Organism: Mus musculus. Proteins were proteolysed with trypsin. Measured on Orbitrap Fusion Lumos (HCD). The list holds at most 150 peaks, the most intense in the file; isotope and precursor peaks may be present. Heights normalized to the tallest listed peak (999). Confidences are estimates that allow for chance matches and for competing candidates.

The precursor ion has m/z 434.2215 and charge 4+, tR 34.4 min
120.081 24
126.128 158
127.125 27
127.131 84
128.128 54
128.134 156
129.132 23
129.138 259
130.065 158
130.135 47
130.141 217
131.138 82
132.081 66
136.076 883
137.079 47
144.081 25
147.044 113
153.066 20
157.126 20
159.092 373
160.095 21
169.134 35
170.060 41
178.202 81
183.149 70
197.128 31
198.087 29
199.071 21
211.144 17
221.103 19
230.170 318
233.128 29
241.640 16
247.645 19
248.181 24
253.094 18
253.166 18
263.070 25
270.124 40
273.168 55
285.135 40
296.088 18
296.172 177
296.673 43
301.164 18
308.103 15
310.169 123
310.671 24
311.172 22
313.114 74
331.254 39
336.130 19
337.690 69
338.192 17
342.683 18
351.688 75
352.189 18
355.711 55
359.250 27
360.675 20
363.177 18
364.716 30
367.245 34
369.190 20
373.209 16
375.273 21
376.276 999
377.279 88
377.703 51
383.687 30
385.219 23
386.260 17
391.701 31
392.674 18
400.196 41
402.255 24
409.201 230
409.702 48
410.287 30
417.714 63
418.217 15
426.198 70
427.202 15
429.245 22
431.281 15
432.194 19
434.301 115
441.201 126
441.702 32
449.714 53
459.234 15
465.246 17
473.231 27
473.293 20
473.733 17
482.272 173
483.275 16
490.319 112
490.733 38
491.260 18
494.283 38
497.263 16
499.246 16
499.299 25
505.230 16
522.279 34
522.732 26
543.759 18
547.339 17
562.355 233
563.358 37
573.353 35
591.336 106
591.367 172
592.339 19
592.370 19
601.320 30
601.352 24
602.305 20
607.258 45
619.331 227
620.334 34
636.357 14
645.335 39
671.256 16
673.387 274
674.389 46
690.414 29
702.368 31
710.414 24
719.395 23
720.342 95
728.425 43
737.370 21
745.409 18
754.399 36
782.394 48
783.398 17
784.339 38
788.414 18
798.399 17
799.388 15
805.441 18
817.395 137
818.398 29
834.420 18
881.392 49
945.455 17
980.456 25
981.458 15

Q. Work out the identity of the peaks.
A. y1 at 376.276, y2 at 562.355, y3 at 690.414, y4 at 805.441, y9^4 at 369.190, b5 at 645.335, b6 at 782.394, b6^2 at 391.701, b8^2 at 522.732, y1-NH3 at 359.250, y2-NH3^2 at 273.168, y3-NH3 at 673.387, y4-NH3 at 788.414, b8-CH4SO at 980.456, a2 at 233.128, a6 at 754.399, internal PI-CO at 183.149, internal PI at 211.144, internal DH at 253.094, internal M[+15.9949]D at 263.070, internal PIR at 367.245, internal IRD at 385.219, internal PIRD at 482.272, internal IRDH at 522.279, internal PIRDH at 619.331, Imm-Y at 136.076, Imm-W at 159.092, whole tag at 230.170, reporter at 126.128, reporter at 127.125, reporter at 127.131, reporter at 128.128, reporter at 128.134, reporter at 129.132, reporter at 129.138, reporter at 130.135, reporter at 130.141, reporter at 131.138, Imm-Y 13C at 137.079, Imm-W 13C at 160.095, y1 13C at 377.279, internal PIRD 13C at 483.275, y2 13C at 563.358, internal PIRDH 13C at 620.334, y3-NH3 13C at 674.389, b6 13C at 783.398, b8-CH4SO 13C at 981.458

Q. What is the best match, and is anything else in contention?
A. YPIRDHM[+15.9949]DQWK[+229.1629] - 0.99